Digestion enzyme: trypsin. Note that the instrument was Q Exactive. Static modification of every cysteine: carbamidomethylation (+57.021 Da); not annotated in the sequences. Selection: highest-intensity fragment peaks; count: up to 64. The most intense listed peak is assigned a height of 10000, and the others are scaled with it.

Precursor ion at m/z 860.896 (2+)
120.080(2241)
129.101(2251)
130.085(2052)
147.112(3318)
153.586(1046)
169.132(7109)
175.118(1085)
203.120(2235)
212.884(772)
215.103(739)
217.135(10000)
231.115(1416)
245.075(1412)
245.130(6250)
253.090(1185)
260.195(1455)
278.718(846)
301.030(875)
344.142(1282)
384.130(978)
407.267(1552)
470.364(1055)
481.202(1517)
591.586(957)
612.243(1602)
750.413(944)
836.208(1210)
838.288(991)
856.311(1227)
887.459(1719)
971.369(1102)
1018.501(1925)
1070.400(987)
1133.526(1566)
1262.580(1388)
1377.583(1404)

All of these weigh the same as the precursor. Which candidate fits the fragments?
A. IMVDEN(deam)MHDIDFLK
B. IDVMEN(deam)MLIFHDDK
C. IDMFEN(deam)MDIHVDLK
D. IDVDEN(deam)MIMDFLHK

Answer: A
Compare the matched b and y ions: 10 for A, 5 for B, 2 for C and 1 for D.

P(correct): 99%
What each peak is: y1+ 147.112, y2+ 260.195, y3+ 407.267, y6+ 750.413, y7+ 887.459, y8+ 1018.501, y9+ 1133.526, y10+ 1262.580, y11+ 1377.583, b2+ 245.130, y1-H2O+ 129.101, y1-NH3+ 130.085, a2+ 217.135, internal MV-CO 203.120, internal VD 215.103, internal MV 231.115, internal DE 245.075, internal HD 253.090, internal VDE 344.142, internal N(deam)MH 384.130, internal HDID 481.202, Imm-F 120.080